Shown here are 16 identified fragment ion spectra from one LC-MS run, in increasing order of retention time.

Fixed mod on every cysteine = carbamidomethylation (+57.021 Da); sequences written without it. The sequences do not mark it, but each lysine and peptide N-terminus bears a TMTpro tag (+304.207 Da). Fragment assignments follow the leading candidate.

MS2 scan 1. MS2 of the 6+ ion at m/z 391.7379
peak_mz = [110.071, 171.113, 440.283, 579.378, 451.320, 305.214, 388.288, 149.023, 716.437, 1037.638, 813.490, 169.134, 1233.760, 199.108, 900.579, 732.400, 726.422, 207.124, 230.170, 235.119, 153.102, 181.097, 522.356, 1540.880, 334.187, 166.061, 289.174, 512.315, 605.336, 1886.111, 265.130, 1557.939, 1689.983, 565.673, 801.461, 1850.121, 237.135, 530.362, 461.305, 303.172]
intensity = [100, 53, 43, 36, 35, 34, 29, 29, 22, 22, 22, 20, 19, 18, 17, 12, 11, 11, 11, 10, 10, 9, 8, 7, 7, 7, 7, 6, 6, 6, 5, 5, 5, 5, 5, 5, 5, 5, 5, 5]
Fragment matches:
- 451.320: y1
- 522.356: y2
- 579.378: y3
- 716.437: y4
- 813.490: y5
- 334.187: int. PVH
- 110.071: imm. H
- 305.214: cleaved tag
Suggested sequence: TPTPVHYKPHGAK [highly likely]
Theoretical neutral mass: 2344.3837 Da
Precursor mass error: +0.0 ppm
Explained intensity: 39%
Observed mass: 2344.384 Da

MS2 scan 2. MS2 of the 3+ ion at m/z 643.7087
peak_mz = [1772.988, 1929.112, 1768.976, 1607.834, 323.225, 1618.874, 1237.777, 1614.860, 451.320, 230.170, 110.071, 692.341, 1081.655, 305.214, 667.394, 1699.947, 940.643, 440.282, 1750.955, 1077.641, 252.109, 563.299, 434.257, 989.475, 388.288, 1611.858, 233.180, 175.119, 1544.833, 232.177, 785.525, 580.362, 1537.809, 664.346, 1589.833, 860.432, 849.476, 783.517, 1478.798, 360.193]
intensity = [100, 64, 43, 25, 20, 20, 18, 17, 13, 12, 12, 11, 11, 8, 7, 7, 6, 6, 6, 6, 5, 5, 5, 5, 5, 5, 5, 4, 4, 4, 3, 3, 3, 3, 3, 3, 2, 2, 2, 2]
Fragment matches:
- 451.320: y1
- 940.643: y3
- 1237.777: y6
- 434.257: b1
- 563.299: b2
- 692.341: b3
- 860.432: b5
- 989.475: b6
- 1478.798: b8
- 664.346: a3
- 1929.112: precursor
- 305.214: cleaved tag
Suggested sequence: EEEPAEGKK [highly likely]
Theoretical neutral mass: 1928.1036 Da
Precursor mass error: +0.3 ppm
Explained intensity: 30%
Observed mass: 1928.104 Da

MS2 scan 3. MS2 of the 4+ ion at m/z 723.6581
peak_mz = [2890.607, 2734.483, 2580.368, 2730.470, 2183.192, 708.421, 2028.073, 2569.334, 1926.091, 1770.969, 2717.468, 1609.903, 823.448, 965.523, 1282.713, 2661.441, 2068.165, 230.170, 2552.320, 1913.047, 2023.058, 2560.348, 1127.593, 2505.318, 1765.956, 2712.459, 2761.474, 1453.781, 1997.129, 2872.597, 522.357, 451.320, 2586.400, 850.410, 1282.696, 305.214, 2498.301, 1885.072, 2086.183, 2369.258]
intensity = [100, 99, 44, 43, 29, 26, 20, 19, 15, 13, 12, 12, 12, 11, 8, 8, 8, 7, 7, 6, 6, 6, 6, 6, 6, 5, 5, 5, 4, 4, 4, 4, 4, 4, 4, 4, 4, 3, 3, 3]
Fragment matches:
- 451.320: y1
- 522.357: y2
- 708.421: y4
- 823.448: y5
- 965.523: y7
- 1609.903: y10
- 850.410: b5
- 1282.713: b6
- 305.214: cleaved tag
Suggested sequence: ESAEEKPKDAADGEAK [highly likely]
Theoretical neutral mass: 2890.6030 Da
Precursor mass error: +0.1 ppm
Explained intensity: 14%
Observed mass: 2890.603 Da

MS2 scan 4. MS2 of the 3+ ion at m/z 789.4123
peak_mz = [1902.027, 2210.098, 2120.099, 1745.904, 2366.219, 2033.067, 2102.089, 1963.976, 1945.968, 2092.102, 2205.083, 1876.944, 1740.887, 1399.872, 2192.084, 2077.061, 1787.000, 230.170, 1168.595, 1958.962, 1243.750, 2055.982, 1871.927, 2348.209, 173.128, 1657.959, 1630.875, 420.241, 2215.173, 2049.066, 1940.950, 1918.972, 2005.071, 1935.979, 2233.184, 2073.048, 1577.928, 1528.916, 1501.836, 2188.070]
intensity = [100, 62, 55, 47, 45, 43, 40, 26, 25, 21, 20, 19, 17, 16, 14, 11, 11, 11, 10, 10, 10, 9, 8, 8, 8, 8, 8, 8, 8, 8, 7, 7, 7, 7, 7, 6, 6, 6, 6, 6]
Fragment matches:
- 420.241: b1
- 1399.872: b4
- 1528.916: b5
- 1657.959: b6
- 1787.000: b7
- 1902.027: b8
- 2033.067: b9
- 2120.099: b10
- 2233.184: b11
- 2102.089: b10-18
- 2215.173: b11-18
- 2005.071: a9
- 2092.102: a10
- 2366.219: precursor
Suggested sequence: DKKDEEEDMSLD [almost certain]
Theoretical neutral mass: 2365.2141 Da
Precursor mass error: +0.4 ppm
Explained intensity: 50%
Observed mass: 2365.215 Da

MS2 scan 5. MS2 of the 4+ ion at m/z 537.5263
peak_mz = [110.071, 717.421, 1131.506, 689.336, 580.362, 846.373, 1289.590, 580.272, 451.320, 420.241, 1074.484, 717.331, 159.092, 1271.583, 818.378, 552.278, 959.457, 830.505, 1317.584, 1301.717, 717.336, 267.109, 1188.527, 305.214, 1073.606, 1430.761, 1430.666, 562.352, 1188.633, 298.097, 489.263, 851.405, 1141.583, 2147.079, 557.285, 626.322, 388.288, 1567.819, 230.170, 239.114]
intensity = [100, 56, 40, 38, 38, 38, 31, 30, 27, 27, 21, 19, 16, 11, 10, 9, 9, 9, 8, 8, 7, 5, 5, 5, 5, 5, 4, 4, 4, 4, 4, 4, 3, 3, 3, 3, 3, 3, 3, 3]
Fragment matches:
- 451.320: y1
- 580.362: y2
- 717.421: y3
- 830.505: y4
- 1073.606: y6
- 1188.633: y7
- 1301.717: y8
- 1430.761: y9
- 1567.819: y10
- 420.241: b1
- 580.272: b2
- 717.331: b3
- 846.373: b4
- 959.457: b5
- 1074.484: b6
- 1131.506: b7
- 1317.584: b8
- 1430.666: b9
- 562.352: y2-18
- 552.278: a2
- 689.336: a3
- 818.378: a4
- 1289.590: a8
- 2147.079: precursor
- 239.114: int. HE-28
- 267.109: int. HE
- 298.097: int. CH
- 110.071: imm. H
- 159.092: imm. W
- 305.214: cleaved tag
Suggested sequence: DCHELDGWIHEK [almost certain]
Theoretical neutral mass: 2146.0763 Da
Precursor mass error: -0.1 ppm
Explained intensity: 93%
Observed mass: 2146.076 Da

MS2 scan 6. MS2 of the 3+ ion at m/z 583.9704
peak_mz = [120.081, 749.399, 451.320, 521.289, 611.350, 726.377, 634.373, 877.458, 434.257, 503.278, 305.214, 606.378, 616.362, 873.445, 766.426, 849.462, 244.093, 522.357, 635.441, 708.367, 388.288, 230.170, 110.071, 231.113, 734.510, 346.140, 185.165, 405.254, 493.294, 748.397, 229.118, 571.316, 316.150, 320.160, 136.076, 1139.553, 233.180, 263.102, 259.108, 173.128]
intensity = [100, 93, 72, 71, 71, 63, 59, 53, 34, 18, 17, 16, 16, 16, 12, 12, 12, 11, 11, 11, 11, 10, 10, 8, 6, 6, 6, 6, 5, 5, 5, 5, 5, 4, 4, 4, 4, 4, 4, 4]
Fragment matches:
- 451.320: y1
- 611.350: y2
- 726.377: y3
- 873.445: y4
- 434.257: b1
- 521.289: b2
- 634.373: b3
- 749.399: b4
- 877.458: b5
- 1139.553: b7
- 708.367: y3-18
- 503.278: b2-18
- 616.362: b3-18
- 493.294: a2
- 606.378: a3
- 849.462: a5
- 229.118: int. LD
- 244.093: int. DQ
- 263.102: int. FD
- 316.150: int. SLD
- 120.081: imm. F
- 305.214: cleaved tag
Suggested sequence: ESLDQFDCK [almost certain]
Theoretical neutral mass: 1748.8900 Da
Precursor mass error: -0.4 ppm
Explained intensity: 86%
Observed mass: 1748.889 Da

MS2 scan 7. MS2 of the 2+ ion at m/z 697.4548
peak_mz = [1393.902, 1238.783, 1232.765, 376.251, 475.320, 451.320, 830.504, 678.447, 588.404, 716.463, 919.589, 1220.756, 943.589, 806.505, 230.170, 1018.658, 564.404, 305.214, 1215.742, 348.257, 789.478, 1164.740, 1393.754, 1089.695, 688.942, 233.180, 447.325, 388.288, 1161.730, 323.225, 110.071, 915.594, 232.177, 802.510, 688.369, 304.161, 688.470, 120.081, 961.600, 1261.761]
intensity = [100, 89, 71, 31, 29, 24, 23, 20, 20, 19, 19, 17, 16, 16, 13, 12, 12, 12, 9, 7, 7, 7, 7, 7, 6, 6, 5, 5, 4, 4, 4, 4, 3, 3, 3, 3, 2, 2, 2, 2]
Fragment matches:
- 451.320: y1
- 564.404: y2
- 678.447: y3
- 806.505: y4
- 919.589: y5
- 1018.658: y6
- 376.251: b1
- 475.320: b2
- 588.404: b3
- 716.463: b4
- 830.504: b5
- 943.589: b6
- 789.478: y4-17
- 348.257: a1
- 447.325: a2
- 688.470: a4
- 802.510: a5
- 915.594: a6
- 688.942: precursor-17(2+)
- 1393.902: precursor
- 305.214: cleaved tag
Suggested sequence: AVLQNLK [almost certain]
Theoretical neutral mass: 1392.8950 Da
Precursor mass error: +0.0 ppm
Explained intensity: 60%
Observed mass: 1392.895 Da

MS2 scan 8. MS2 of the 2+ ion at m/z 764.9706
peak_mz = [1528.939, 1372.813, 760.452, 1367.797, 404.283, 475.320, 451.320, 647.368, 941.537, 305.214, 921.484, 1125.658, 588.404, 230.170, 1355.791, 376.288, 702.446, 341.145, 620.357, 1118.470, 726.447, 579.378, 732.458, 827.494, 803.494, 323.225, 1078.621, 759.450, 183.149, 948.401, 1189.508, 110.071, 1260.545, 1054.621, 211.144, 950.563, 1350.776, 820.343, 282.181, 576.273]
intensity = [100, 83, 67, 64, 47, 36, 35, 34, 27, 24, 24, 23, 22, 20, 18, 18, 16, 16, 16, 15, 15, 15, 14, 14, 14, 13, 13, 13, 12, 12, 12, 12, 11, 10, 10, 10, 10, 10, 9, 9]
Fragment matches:
- 451.320: y1
- 579.378: y2
- 726.447: y3
- 827.494: y4
- 941.537: y5
- 1054.621: y6
- 1125.658: y7
- 404.283: b1
- 475.320: b2
- 588.404: b3
- 702.446: b4
- 803.494: b5
- 950.563: b6
- 1078.621: b7
- 376.288: a1
- 1528.939: precursor
- 305.214: cleaved tag
Suggested sequence: VAINTFQK [almost certain]
Theoretical neutral mass: 1527.9270 Da
Precursor mass error: -0.2 ppm
Explained intensity: 47%
Observed mass: 1527.927 Da

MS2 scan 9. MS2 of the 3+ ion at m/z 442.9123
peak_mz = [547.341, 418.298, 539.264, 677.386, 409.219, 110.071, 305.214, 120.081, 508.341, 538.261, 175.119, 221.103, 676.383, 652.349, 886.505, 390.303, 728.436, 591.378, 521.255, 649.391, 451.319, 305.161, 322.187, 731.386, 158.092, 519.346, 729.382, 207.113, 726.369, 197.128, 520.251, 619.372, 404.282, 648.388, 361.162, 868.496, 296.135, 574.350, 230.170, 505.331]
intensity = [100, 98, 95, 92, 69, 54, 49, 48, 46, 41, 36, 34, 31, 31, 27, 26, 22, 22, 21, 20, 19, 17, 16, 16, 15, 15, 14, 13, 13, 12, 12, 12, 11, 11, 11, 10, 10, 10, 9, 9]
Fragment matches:
- 175.119: y1
- 322.187: y2
- 409.219: y3
- 538.261: y4
- 418.298: b1
- 547.341: b2
- 676.383: b3
- 158.092: y1-17
- 305.161: y2-17
- 520.251: y4-18
- 390.303: a1
- 519.346: a2
- 648.388: a3
- 120.081: imm. F
- 305.214: cleaved tag
Suggested sequence: LEEIESFR [almost certain]
Theoretical neutral mass: 1325.7152 Da
Precursor mass error: -0.1 ppm
Explained intensity: 48%
Observed mass: 1325.715 Da

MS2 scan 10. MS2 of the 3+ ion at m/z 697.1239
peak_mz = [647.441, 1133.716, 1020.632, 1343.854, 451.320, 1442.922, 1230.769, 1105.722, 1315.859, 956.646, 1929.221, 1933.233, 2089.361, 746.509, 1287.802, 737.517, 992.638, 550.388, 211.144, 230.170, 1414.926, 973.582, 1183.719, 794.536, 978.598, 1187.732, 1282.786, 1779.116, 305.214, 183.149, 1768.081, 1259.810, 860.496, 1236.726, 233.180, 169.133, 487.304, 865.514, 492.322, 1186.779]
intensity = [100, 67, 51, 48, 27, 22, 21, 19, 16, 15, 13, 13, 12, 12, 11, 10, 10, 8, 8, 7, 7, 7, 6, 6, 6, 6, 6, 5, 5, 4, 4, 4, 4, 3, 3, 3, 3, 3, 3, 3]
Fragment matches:
- 451.320: y1
- 550.388: y2
- 647.441: y3
- 746.509: y4
- 956.646: y6
- 737.517: b1
- 794.536: b2
- 1020.632: b4
- 1133.716: b5
- 1230.769: b6
- 1343.854: b7
- 1442.922: b8
- 992.638: a4
- 1105.722: a5
- 1315.859: a7
- 1414.926: a8
- 2089.361: precursor
- 183.149: int. LP-28
- 211.144: int. LP
- 305.214: cleaved tag
Suggested sequence: KGPELPLVPVK [almost certain]
Theoretical neutral mass: 2088.3492 Da
Precursor mass error: +0.3 ppm
Explained intensity: 81%
Observed mass: 2088.350 Da

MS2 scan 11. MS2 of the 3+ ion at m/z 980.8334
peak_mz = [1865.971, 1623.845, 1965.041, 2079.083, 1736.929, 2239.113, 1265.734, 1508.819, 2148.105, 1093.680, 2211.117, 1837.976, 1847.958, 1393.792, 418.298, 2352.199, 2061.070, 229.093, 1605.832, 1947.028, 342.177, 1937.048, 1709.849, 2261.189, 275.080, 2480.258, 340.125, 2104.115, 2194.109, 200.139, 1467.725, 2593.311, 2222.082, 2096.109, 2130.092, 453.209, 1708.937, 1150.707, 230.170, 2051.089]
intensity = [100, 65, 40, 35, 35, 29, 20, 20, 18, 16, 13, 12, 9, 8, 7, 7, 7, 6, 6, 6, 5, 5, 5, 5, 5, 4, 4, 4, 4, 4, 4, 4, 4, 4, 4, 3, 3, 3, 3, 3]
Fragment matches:
- 418.298: b1
- 1093.680: b5
- 1150.707: b6
- 1265.734: b7
- 1393.792: b8
- 1508.819: b9
- 1623.845: b10
- 1736.929: b11
- 1865.971: b12
- 1965.041: b13
- 2079.083: b14
- 2239.113: b15
- 2352.199: b16
- 2480.258: b17
- 1605.832: b10-18
- 1847.958: b12-18
- 1947.028: b13-18
- 2061.070: b14-18
- 2222.082: b15-17
- 1708.937: a11
- 1837.976: a12
- 1937.048: a13
- 2051.089: a14
- 2211.117: a15
- 229.093: int. NN
- 275.080: int. NC
- 342.177: int. NNL
Suggested sequence: LEGGKGDQDDLEVNCLQNNLT [almost certain]
Theoretical neutral mass: 2939.4792 Da
Precursor mass error: -0.3 ppm
Explained intensity: 88%
Observed mass: 2939.478 Da

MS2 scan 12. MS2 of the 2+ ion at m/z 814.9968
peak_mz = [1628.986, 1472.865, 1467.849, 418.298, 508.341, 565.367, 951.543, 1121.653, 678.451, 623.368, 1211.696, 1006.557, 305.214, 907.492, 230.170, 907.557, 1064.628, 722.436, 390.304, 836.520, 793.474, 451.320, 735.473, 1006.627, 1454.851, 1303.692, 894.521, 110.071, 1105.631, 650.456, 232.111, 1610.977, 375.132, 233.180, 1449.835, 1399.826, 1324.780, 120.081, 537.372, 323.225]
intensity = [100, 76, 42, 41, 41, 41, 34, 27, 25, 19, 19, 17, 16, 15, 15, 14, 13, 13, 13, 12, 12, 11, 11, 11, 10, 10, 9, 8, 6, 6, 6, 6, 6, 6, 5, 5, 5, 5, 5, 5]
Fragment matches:
- 451.320: y1
- 508.341: y2
- 623.368: y3
- 722.436: y4
- 793.474: y5
- 894.521: y6
- 951.543: y7
- 1064.628: y8
- 1211.696: y9
- 418.298: b1
- 565.367: b2
- 678.451: b3
- 735.473: b4
- 836.520: b5
- 907.557: b6
- 1006.627: b7
- 1121.653: b8
- 390.304: a1
- 537.372: a2
- 650.456: a3
- 1628.986: precursor
- 120.081: imm. F
- 305.214: cleaved tag
Suggested sequence: LFIGTAVDGK [almost certain]
Theoretical neutral mass: 1627.9794 Da
Precursor mass error: -0.2 ppm
Explained intensity: 67%
Observed mass: 1627.979 Da

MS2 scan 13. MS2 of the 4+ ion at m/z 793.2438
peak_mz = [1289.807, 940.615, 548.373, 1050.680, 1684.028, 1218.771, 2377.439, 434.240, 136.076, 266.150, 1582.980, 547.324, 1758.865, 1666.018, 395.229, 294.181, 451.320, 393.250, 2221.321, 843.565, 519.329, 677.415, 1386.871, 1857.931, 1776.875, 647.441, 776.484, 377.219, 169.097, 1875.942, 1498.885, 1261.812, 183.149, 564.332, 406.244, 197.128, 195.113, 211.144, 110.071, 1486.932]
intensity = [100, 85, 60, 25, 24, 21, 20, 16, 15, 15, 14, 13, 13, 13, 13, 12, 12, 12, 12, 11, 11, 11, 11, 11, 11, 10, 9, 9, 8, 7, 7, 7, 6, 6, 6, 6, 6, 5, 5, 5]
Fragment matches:
- 451.320: y1
- 548.373: y2
- 647.441: y3
- 843.565: y5
- 940.615: y6
- 1486.932: y12
- 1050.680: b4
- 1218.771: b6
- 1289.807: b7
- 1386.871: b8
- 1582.980: b10
- 1684.028: b11
- 1666.018: b11-18
- 1261.812: a7
- 169.097: int. PA
- 183.149: int. LP-28
- 195.113: int. PP
- 197.128: int. PV
- 211.144: int. LP
- 266.150: int. APP
- 294.181: int. PPV
- 393.250: int. PPVV
- 395.229: int. PPVT
- 434.240: int. PAAPP
- 547.324: int. PPAPAL
Suggested sequence: LKAEPAAPPVTPPAPALPPVVPK [almost certain]
Theoretical neutral mass: 3168.9460 Da
Precursor mass error: +0.0 ppm
Explained intensity: 77%
Observed mass: 3168.946 Da

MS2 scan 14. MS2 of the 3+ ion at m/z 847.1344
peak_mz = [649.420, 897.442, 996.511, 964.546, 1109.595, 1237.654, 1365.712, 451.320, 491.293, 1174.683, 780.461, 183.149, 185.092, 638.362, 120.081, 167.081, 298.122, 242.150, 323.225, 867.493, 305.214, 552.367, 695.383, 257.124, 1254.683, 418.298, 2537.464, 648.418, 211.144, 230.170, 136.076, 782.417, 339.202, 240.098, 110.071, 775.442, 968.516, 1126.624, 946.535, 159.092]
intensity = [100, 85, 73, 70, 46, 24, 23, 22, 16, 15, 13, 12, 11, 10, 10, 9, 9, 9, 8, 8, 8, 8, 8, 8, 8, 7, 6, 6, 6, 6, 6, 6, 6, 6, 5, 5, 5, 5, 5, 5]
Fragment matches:
- 451.320: y1
- 552.367: y2
- 649.420: y3
- 780.461: y4
- 867.493: y5
- 964.546: y6
- 1174.683: y8
- 491.293: b1
- 638.362: b2
- 695.383: b3
- 782.417: b4
- 897.442: b5
- 996.511: b6
- 1109.595: b7
- 1237.654: b8
- 1365.712: b9
- 946.535: y6-18
- 968.516: a6
- 167.081: int. PS-18
- 183.149: int. PL-28
- 185.092: int. PS
- 211.144: int. PL
- 242.150: int. LQ
- 257.124: int. QQ
- 339.202: int. QPL
- 120.081: imm. F
- 159.092: imm. W
- 305.214: cleaved tag
Suggested sequence: WFGSDVLQQPLPSMPTK [almost certain]
Theoretical neutral mass: 2538.3802 Da
Precursor mass error: +0.5 ppm
Explained intensity: 89%
Observed mass: 2538.381 Da

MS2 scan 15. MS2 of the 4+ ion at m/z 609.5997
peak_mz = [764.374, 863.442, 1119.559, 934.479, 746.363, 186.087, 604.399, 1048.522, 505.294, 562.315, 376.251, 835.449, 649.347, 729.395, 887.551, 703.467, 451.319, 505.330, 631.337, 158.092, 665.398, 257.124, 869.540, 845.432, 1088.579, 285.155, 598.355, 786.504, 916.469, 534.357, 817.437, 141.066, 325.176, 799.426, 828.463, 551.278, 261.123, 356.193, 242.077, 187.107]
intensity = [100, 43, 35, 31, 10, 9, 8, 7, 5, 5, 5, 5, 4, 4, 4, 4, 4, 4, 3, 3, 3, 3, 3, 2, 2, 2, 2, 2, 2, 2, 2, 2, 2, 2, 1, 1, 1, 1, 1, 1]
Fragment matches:
- 451.319: y1
- 598.355: y2
- 729.395: y3
- 828.463: y4
- 1088.579: y6
- 505.330: b2
- 604.399: b3
- 703.467: b4
- 534.357: y2-64
- 665.398: y3-64
- 786.504: b5-18
- 887.551: b6-18
Suggested sequence: TVVVTTILESPYVMM(ox)K [highly likely]
Theoretical neutral mass: 2434.3712 Da
Precursor mass error: -0.6 ppm
Explained intensity: 13%
Observed mass: 2434.370 Da

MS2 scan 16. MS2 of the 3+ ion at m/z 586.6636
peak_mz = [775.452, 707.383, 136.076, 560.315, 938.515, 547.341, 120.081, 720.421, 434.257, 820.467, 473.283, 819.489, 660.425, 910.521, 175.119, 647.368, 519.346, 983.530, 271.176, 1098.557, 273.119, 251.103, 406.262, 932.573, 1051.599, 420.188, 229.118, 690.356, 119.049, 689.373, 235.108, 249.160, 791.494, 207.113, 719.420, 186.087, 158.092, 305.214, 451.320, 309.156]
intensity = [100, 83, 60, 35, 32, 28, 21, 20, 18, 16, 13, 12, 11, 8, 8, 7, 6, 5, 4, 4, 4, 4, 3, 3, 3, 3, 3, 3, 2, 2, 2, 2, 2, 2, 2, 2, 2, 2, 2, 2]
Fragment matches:
- 175.119: y1
- 473.283: y4
- 560.315: y5
- 707.383: y6
- 820.467: y7
- 983.530: y8
- 1098.557: y9
- 434.257: b1
- 547.341: b2
- 660.425: b3
- 775.452: b4
- 938.515: b5
- 1051.599: b6
- 158.092: y1-17
- 271.176: y2-17
- 689.373: y6-18
- 690.356: y6-17
- 406.262: a1
- 519.346: a2
- 910.521: a5
- 186.087: int. GQ
- 207.113: int. FS-28
- 229.118: int. LD
- 235.108: int. FS
- 273.119: int. SGQ
- 420.188: int. FSGQ
- 120.081: imm. F
- 136.076: imm. Y
- 305.214: cleaved tag
Suggested sequence: EILDYIFSGQIR [almost certain]
Theoretical neutral mass: 1756.9684 Da
Precursor mass error: +0.3 ppm
Explained intensity: 89%
Observed mass: 1756.969 Da

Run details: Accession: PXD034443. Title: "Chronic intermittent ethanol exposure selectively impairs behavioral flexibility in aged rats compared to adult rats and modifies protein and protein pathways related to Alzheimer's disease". The sample was taken from Rattus norvegicus. Young adult (8 weeks) and aged (70 weeks) rats received ethanol or water by gavage every other day ten times, then were tested for spatial memory and behavioral flexibility. Hippocampal proteomes and phosphoproteomes were compared between ethanol- and water-treated rats within each age group using TMTpro multiplexing, with one plex per age group fractionated into many runs. Cleavage enzyme: trypsin. Instrument = Q Exactive HF.